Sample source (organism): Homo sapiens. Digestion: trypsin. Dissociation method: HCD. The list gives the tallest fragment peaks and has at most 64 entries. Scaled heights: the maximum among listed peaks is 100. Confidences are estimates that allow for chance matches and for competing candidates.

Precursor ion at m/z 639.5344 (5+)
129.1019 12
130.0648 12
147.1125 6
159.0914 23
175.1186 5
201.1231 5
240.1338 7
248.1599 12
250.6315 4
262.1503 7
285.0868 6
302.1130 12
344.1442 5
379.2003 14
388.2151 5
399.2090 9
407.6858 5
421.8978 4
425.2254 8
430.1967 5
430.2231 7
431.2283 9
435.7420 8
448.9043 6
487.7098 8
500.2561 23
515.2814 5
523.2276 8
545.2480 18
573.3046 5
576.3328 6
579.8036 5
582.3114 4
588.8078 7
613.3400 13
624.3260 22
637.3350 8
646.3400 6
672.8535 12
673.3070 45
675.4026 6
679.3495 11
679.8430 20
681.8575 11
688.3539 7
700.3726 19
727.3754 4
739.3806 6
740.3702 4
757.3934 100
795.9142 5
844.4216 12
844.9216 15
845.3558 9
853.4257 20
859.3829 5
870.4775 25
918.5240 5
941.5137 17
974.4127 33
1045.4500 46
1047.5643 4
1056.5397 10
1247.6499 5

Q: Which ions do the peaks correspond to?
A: y1-18 129.1019; y1 147.1125; b2-18 240.1338; y2 248.1599; internal LDD 344.1442; b11^3 431.2283; y9-18^2 515.2814; b10-18^2 573.3046; y5 576.3328; y10-18^2 579.8036; b10^2 582.3114; y10^2 588.8078; y11^2 624.3260; b11-18^2 637.3350; b11^2 646.3400; b12-18^2 672.8535; y6 675.4026; y12-18^2 679.3495; y12-17^2 679.8430; b12^2 681.8575; y12^2 688.3539; b14^2 795.9142; b15-18^2 844.4216; b15-17^2 844.9216; b15^2 853.4257; y8 918.5240; y9 1047.5643; y11 1247.6499

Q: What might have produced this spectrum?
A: EKKALQEAHQQALDDLQAEEDKVNTLTK
Match confidence: 99%

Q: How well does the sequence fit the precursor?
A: Computed m/z 639.5325, giving +2.9 ppm error.

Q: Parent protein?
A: Myosin-7 (MYH7, P12883), residues 995 to 1022.